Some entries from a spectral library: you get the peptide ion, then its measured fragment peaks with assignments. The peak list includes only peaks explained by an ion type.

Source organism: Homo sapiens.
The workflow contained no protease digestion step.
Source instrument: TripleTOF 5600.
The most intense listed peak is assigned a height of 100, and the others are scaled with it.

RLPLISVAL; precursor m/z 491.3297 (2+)
132.10 (I=20) (y1)
203.14 (I=35) (y2)
425.78 (I=6) (b8++)
480.33 (I=22) (b4)
593.41 (I=16) (b5)
662.44 (I=100) (b6-H2O)
680.45 (I=46) (b6)
779.51 (I=68) (b7)
822.55 (I=8) (a8)
850.55 (I=27) (b8)
Chance of being right: 99%

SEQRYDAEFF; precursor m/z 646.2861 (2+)
120.08 (I=100) (Imm-F)
166.09 (I=25) (y1)
313.16 (I=13) (y2)
501.24 (I=10) (b4)
779.34 (I=57) (b6)
850.37 (I=20) (b7)
951.41 (I=20) (a8)
961.41 (I=10) (b8-H2O)
979.41 (I=97) (b8)
1098.48 (I=14) (a9)
1126.48 (I=29) (b9)
Chance of being right: 99%

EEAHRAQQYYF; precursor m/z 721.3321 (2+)
136.08 (I=55) (Imm-Y)
231.10 (I=9) (a2)
329.15 (I=19) (y2)
402.69 (I=21) (b7-H2O++)
475.72 (I=100) (b8++)
623.29 (I=11) (b5)
638.78 (I=12) (b10++)
804.38 (I=11) (b7-H2O)
822.39 (I=18) (b7)
932.43 (I=68) (b8-H2O)
950.45 (I=21) (b8)
975.45 (I=9) (y7)
1085.51 (I=13) (a9)
1095.49 (I=52) (b9-H2O)
1113.51 (I=22) (b9)
1258.55 (I=15) (b10-H2O)
1276.57 (I=44) (b10)
Chance of being right: 99%